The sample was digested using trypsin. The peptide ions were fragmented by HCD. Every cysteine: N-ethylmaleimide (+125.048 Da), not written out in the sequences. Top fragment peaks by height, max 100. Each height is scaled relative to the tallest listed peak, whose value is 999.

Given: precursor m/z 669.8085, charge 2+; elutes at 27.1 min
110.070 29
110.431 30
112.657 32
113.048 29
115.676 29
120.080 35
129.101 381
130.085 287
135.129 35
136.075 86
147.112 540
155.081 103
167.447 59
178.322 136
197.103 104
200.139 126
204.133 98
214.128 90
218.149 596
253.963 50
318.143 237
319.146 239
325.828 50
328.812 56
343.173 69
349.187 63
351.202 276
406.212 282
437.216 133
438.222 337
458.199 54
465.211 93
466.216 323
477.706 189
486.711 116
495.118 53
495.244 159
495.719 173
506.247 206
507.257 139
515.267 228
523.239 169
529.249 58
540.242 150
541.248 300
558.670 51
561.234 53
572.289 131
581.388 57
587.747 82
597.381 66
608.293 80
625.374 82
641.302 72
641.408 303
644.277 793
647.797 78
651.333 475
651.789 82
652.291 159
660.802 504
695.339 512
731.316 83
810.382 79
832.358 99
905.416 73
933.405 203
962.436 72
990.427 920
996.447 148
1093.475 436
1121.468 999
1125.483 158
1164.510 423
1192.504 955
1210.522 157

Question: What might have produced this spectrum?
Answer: GREWDSTTGMAK (prob. 99%)

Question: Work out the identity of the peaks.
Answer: y1-H2O 129.10, y1-NH3 130.09, y1 147.11, b2-NH3 197.10, y2-H2O 200.14, b2 214.13, y2 218.15, b3 343.17, y3 349.19, y4 406.21, b8-H2O^2 458.20, b9-H2O^2 486.71, b9^2 495.72, y5 507.26, b4 529.25, b10^2 561.23, b11-H2O^2 587.75, y11^2 641.30, b5 644.28, p-H2O^2 660.80, y7 695.34, b6 731.32, y8 810.38, b7 832.36, a8 905.42, b8 933.41, a9 962.44, b9 990.43, y9 996.45, a10 1093.48, b10 1121.47, y10 1125.48, a11 1164.51, b11 1192.50

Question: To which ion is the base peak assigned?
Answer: m/z 1121.468 is identified as b10, representing the first 10 residues (GREWDSTTGM), charge 1+.

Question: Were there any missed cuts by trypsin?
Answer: n = 1; after R2.

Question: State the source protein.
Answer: alcohol dehydrogenase (FGENESH: predicted gene_7.349, A0A0K3CGK2, Rhodotorula toruloides), residues 118 to 129 (not unique: other genes encoding it, 1).